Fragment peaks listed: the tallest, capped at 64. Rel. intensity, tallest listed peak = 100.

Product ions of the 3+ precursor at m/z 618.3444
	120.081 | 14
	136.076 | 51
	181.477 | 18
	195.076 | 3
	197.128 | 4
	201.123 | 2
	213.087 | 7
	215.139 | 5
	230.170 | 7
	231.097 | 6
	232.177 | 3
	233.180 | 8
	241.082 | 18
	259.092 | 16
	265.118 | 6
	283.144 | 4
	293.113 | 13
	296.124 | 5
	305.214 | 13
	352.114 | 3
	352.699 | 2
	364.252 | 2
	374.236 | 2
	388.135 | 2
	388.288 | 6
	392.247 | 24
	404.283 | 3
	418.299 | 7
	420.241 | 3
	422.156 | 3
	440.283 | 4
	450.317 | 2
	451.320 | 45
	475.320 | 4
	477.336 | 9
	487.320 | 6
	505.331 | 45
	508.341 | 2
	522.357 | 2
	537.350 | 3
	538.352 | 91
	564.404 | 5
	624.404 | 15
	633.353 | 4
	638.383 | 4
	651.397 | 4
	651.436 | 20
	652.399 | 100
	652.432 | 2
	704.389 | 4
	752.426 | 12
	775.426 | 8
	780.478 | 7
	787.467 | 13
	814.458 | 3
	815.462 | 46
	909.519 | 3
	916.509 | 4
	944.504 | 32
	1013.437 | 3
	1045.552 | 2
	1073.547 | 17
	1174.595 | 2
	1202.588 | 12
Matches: {"(tmtpro)-SIFYEEELSK(tmtpro)": "weak", "(tmtpro)-SIFYEEEISK(tmtpro)": "weak"}
Leucine and isoleucine cannot be told apart here.
Peak labels under the best match: imm(F) 120.08, imm(Y) 136.08, int(LS) 201.12, int(EE-CO) 231.10, int(EE-H2O) 241.08, int(EE) 259.09, int(YE-CO) 265.12, int(YE) 293.11, whole tag 305.21, a1 364.25, int(EEE) 388.14, b1 392.25, int(YEE) 422.16, y1 451.32, a2 477.34, b2-H2O 487.32, b2 505.33, y2 538.35, a3 624.40, y3 651.44, b3 652.40, y4 780.48, a4 787.47, b4 815.46, y5 909.52, a5 916.51, b5 944.50, a6 1045.55, b6 1073.55, a7 1174.60, b7 1202.59

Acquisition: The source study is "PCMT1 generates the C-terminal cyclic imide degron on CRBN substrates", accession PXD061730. Species listed for the study: Homo sapiens and Mus musculus. Sample conditions: run type: fraction series; material: hippocampus; tmt channels: wild type and Crbn knockout mice (4 each); fraction: 4. The digesting enzyme was trypsin. Instrument = Orbitrap Eclipse; fragmentation = HCD.